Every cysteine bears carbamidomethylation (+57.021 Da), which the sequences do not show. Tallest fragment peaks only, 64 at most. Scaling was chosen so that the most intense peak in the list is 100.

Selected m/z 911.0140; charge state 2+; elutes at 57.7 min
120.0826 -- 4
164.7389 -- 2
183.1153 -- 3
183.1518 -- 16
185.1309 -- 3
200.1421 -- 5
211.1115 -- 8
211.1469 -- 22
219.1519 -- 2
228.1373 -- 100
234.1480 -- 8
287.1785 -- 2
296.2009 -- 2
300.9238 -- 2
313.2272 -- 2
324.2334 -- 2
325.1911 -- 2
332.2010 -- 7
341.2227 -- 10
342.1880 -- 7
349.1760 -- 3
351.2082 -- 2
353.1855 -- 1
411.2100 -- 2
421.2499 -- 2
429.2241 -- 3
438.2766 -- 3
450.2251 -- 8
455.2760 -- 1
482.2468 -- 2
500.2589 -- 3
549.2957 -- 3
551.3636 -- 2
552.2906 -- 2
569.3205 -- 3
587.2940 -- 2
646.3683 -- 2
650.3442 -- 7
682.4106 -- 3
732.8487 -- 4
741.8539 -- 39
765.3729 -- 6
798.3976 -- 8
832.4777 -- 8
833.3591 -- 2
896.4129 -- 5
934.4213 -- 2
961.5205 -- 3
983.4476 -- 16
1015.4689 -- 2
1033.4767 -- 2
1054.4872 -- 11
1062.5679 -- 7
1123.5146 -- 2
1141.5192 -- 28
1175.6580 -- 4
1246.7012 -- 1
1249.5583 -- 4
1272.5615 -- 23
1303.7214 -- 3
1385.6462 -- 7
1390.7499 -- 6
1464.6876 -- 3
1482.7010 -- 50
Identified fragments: y7 = 832.4777, y8 +E = 961.5205, y9 +T = 1062.5679, y10 +L = 1175.6580, y11 +A = 1246.7012, y12 +G = 1303.7214, y13 +S = 1390.7499, b2 +IA = 185.1309, b3 +F = 332.2010, b7 = 646.3683, Imm-F = 120.0826
Match: IAFVSGALTEPINGIYR - probable, 90%
Mods: none; Monoisotopic mass: 1819.9832 Da; Intensity explained: 9%; Cleavages seen: 9 of 16; Protein match: Catabolite control protein A (ccpA, A0A4R9CF12); Position in protein: 183-199; Taxon: Carnobacterium divergens; Observed mass: 1820.013 Da
Apparently also in the isolation window: LNIPLMSASMDTVTDSK, 2+, precursor 911.96. Ions: b2 = 228.1373, y2 = 234.1480, b3 = 341.2227, y3 = 349.1760, b4 = 438.2766, y4 = 450.2251, y5 = 549.2957, b5 = 551.3636, y6 = 650.3442, y7 = 765.3729, y8 = 896.4129, y9 = 983.4476, y10 = 1054.4872, y11 = 1141.5192, y12 = 1272.5615, y13 = 1385.6462, y14 = 1482.7010

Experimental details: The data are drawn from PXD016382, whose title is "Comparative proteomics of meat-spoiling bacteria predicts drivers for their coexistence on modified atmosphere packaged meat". Sample details: material: bacterial cells; medium: meat simulation medium; time: exponential growth phase. Cleavage enzyme: trypsin. The fragmentation method was HCD, and the measurements were made on Q Exactive HF-X.